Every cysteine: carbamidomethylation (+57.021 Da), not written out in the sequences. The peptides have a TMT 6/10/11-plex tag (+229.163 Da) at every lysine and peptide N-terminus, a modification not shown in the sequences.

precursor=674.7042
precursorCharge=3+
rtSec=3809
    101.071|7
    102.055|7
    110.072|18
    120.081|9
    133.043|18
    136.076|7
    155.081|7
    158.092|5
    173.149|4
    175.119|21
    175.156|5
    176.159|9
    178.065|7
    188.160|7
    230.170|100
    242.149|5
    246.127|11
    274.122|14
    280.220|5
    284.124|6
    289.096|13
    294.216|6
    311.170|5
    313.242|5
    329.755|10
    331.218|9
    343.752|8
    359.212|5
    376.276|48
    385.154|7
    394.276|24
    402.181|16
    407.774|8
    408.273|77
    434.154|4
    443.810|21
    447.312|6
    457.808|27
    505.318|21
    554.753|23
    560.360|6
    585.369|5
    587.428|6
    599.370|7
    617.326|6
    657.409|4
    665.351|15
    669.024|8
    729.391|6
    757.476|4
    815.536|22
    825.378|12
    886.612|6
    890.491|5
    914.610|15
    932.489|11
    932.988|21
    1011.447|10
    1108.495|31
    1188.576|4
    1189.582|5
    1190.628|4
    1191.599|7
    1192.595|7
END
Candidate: KVEVPGECCEK (confident)
Modified residues: only the fixed ones
Elemental formula: C78[13C]12H151N18[15N]3O26S2
Mass error: +0.7 ppm
Explained intensity: 57%
Protein: CCN family member 3 (CCN3, A0A8I3MYU5)
Protein's organism: Canis lupus
Measured neutral mass: 2021.091 Da
Order not shown by the fragments: G6-E7
Peak annotations:
* 102.055 = imm(E)
* 133.043 = imm(C(cam))
* 155.081 = int. PG
* 230.170 = whole tag
* 284.124 = int. PGE
* 294.216 = b1²⁺
* 343.752 = b2²⁺
* 376.276 = y1
* 408.273 = b3²⁺
* 457.808 = b4²⁺
* 505.318 = y2
* 554.753 = y7²⁺
* 587.428 = b1
* 599.370 = b7²⁺
* 665.351 = y3
* 669.024 = p-NH3³⁺
* 815.536 = b3
* 825.378 = y4
* 886.612 = a4
* 914.610 = b4
* 1011.447 = y6
* 1108.495 = y7

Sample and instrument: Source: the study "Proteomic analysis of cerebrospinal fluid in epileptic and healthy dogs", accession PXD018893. The sample was sourced from Canis lupus familiaris. Cerebrospinal fluid proteomes of healthy dogs, dogs with idiopathic epilepsy with or without antiepileptic medication, and dogs with seizures due to structural brain abnormalities were compared. Individual samples were TMT-labelled and multiplexed with a pooled internal standard. The proteins underwent trypsin digestion. Instrument | Q Exactive Plus.